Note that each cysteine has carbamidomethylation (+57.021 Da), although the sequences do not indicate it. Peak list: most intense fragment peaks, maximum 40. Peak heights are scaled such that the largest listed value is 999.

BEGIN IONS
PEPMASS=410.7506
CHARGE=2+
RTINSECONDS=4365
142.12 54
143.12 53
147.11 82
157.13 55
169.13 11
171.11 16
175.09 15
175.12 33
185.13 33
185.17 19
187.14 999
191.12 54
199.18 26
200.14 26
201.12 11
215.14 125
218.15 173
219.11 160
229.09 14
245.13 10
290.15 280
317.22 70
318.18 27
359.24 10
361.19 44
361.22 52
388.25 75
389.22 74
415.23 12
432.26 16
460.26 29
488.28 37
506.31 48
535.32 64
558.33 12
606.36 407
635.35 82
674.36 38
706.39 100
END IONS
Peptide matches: {"TIAFAVAK": "near certain"}
Modifications: none; Calculated mass: 819.4854 Da; Backbone bonds with an ion: 6 of 7; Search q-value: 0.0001; Protein: NAD-dependent malic enzyme (maeA, Q6MJE4); Position in protein: 521-528; Taxon: Bdellovibrio bacteriovorus; Neutral mass: 819.487 Da; Residues the ladder does not order: T1-I2
Ions assigned:
* 143.12 = int AV-CO
* 147.11 = y1
* 157.13 = int IA-CO
* 171.11 = int AV
* 185.13 = int IA
* 187.14 = a2
* 191.12 = int AF-CO
* 200.14 = y2-H2O
* 201.12 = y2-NH3
* 215.14 = b2
* 218.15 = y2
* 219.11 = int AF
* 290.15 = int AFA
* 317.22 = y3
* 318.18 = int FAV
* 388.25 = y4
* 389.22 = int AFAV
* 415.23 = b4-H2O
* 535.32 = y5
* 606.36 = y6

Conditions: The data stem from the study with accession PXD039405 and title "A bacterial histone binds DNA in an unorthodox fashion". Proteolysis was carried out with trypsin. The experiment used HCD for fragmentation.